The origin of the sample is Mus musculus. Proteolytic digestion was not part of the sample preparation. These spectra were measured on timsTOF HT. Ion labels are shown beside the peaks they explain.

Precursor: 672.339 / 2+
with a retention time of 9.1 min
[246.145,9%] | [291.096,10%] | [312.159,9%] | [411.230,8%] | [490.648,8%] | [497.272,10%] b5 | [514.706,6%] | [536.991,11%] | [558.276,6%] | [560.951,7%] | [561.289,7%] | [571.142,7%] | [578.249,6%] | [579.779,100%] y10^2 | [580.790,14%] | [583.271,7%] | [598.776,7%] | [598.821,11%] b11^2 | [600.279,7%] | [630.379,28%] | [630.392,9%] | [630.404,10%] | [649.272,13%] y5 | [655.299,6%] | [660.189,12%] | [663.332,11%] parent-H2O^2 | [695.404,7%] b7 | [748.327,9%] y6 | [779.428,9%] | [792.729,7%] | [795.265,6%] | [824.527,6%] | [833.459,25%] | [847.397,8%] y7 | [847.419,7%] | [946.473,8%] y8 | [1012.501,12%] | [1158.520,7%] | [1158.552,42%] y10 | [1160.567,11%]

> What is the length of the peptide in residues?
Residue count: 12.

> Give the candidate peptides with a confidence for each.
GKPDVVVKEDEE
Reliability: 99%
Competing matches: none found

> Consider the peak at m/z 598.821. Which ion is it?
The peak at m/z 598.821 is assigned to b11^2, which represents the first 11 residues (GKPDVVVKEDE), charge 2+.